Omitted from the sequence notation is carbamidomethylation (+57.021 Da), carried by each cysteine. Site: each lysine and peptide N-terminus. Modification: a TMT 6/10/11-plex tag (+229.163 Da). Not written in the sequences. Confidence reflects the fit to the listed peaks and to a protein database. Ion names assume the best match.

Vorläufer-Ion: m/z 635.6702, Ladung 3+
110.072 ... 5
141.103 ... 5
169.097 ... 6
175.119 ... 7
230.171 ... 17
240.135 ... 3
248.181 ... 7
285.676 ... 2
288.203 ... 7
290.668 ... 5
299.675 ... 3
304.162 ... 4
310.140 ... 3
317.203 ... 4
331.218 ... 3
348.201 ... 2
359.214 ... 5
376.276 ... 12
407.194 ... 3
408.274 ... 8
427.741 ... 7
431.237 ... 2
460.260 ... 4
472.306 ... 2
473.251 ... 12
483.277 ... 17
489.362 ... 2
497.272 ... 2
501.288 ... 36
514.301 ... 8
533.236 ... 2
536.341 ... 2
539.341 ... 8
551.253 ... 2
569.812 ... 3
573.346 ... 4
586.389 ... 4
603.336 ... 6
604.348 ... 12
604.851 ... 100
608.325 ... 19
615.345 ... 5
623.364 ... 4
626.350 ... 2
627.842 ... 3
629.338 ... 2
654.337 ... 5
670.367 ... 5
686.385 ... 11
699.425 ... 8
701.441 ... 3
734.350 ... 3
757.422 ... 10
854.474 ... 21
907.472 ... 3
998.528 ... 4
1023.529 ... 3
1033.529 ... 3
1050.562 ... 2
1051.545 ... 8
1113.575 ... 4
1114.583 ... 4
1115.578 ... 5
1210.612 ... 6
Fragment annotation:
175.119	y1
230.171	intact tag
240.135	internal PAA
288.203	y2
310.140	internal PPD
317.203	b1
407.194	internal PPPD
427.741	y8 2+
483.277	b3-H2O
497.272	y4-NH3
501.288	b3
514.301	y4
615.345	y5
654.337	y13 2+
686.385	y6
757.422	y7
854.474	y8
907.472	b7
998.528	y10
1210.612	y12
Candidate sequences: {"SPSPPPDGSPAATPEIR": "99%"}
Calculated monoisotopic mass: 1903.9842 Da
Error: +2.4 ppm
Bond coverage: 12 of 16
From protein: Myc box-dependent-interacting protein 1 (Bin1, O08839)
Observed mass: 1903.989 Da

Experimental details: Sample source (organism): Rattus norvegicus. Recorded for this sample: material: adenohypophysis; multiplexed conditions: negative control and GnRH (gonadorelin) treated. For digestion, trypsin was used. Fragmentation by HCD; spectra measured on Q Exactive HF.